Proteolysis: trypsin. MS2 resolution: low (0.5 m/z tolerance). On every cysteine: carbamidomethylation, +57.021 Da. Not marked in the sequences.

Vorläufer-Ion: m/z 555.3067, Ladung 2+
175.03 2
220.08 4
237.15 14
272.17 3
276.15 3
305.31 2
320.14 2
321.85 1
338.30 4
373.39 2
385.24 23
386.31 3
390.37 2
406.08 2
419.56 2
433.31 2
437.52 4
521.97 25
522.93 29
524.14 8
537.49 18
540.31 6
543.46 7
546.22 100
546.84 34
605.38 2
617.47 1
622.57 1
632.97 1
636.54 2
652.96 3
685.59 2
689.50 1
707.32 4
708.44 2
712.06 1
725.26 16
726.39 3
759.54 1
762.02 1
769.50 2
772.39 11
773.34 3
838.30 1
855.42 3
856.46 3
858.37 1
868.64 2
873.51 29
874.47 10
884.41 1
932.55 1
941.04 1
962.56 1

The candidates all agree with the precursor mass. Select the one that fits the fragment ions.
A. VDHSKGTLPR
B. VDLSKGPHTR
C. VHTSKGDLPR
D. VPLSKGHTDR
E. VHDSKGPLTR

Answer: C
Matching b and y ions: 7 for A, 4 for B, 13 for C, 1 for D and 7 for E.

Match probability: 99%
Explained peaks: b2-NH3 220.08, b2 237.15, y2 272.17, b3 338.30, y3 385.24, y3+i 386.31, y5-NH3 540.31, parent-H2O^2 546.22, b7-H2O 707.32, b7 725.26, b7+i 726.39, y7 772.39, y7+i 773.34, y8-H2O 855.42, y8-NH3 856.46, y8 873.51, y8+i 874.47